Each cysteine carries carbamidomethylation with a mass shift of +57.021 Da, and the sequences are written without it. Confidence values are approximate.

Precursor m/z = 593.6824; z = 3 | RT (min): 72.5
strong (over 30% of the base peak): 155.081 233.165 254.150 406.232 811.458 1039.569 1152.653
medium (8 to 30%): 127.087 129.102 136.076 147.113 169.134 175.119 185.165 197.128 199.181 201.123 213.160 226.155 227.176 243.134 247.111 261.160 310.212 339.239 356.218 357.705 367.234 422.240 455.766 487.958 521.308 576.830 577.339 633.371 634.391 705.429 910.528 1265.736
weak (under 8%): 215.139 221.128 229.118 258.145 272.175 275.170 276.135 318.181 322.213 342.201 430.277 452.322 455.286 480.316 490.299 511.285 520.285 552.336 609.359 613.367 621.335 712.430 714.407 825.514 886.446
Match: FLGPVIIEVPHFAALR
Posterior probability: 0.99
Modifications: none; Formula: C87H135N21O19; Monoisotopic mass: 1778.0243 Da; Precursor error: +0.6 ppm; Share of listed intensity explained: 76%; Backbone bonds with an ion: 10 of 15; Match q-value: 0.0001; Taxon: Psylliodes chrysocephalus; Observed mass: 1778.025 Da
Fragment annotation:
127.087	internal GP-CO
155.081	internal GP
169.134	internal PV-CO
175.119	y1+
185.165	internal VI-CO
197.128	internal PV
199.181	internal II-CO
201.123	internal EV-CO
213.160	internal VI
215.139	internal IE-CO
227.176	internal II
229.118	internal EV
233.165	a2+
243.134	internal IE
254.150	internal GPV
261.160	b2+
310.212	internal PVI
318.181	b3+
342.201	internal IEV
356.218	internal IIE
357.705	y6++
367.234	internal LGPV
406.232	y7++
430.277	y4+
455.286	internal VIIE
455.766	y8++
487.958	y13+++
511.285	y9-H2O++
520.285	y9++
552.336	internal PVIIE
576.830	y10++
633.371	y11++
714.407	y6+
811.458	y7+
910.528	y8+
1039.569	y9+
1152.653	y10+
1265.736	y11+

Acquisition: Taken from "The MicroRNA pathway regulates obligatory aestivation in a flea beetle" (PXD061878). Taxonomy: Psylliodes chrysocephalus. Sample conditions: material: whole body, adult females (pool of 4). Proteins were cut into peptides with trypsin. Recorded with HCD fragmentation (instrument: Q Exactive).